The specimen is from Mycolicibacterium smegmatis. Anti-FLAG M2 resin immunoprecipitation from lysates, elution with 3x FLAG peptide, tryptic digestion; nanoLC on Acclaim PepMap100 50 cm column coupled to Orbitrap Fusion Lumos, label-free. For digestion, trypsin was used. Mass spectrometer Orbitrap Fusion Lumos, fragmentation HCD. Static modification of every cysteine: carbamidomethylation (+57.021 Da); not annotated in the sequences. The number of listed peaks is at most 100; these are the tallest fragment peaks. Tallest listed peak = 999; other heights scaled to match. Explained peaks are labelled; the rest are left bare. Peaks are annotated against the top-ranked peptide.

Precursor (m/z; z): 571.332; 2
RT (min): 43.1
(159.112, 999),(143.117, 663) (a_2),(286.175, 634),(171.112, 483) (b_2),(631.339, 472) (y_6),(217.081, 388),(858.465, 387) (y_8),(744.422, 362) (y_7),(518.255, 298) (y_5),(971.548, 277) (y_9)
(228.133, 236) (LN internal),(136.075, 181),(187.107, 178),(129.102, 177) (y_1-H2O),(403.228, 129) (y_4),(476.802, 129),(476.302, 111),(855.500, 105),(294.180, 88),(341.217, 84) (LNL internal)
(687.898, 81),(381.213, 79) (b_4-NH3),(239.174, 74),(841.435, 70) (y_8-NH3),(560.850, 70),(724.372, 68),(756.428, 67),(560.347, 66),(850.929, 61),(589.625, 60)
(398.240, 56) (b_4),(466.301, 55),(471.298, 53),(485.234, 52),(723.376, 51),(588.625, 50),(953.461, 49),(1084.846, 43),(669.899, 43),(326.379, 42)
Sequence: AVLNLLDNAAK [99%]
Elemental formula: C50H88N14O16
Calculated monoisotopic mass: 1140.6503 Da
Protein's organism: Mycolicibacterium smegmatis
Observed mass: 1140.649 Da